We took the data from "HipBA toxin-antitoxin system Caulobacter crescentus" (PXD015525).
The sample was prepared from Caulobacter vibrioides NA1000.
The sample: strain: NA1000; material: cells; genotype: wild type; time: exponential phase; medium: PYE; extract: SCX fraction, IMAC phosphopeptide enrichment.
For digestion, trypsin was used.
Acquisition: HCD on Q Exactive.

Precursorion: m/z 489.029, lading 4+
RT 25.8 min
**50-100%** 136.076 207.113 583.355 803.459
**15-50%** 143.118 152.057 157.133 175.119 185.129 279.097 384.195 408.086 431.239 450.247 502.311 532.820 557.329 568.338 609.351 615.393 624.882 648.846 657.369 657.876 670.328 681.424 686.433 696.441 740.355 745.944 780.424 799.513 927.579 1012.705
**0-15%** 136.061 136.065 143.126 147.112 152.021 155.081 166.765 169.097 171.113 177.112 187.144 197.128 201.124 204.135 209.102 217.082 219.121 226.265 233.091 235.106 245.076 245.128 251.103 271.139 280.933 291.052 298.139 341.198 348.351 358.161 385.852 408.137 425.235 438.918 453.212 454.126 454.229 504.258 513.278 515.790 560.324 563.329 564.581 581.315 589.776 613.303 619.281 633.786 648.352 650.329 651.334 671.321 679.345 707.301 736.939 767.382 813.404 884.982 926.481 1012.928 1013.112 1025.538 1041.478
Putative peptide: LAYDELLAHQLALAQRK (prob. 99%)
PTMs: none
From protein: ATP-dependent DNA helicase recG (recG, A0A0H3C9J8)
Position in protein: 223-239
Taxon: Caulobacter vibrioides
Residues the ladder does not order: L1-A2, A14-R16
Fragment matches:
imm(Y)	136.076
y1	147.112
a2	157.133
b2	185.129
int(DEL)	358.161
int(LAHQ)	450.247
y4	502.311
y9(2+)	532.820
y10(2+)	568.338
y5	615.393
y11(2+)	624.882
y12(2+)	681.424
y6	686.433
y13-H2O(2+)	736.939
y13(2+)	745.944
y7	799.513
y14(2+)	803.459
y15(2+)	884.982
y8	927.579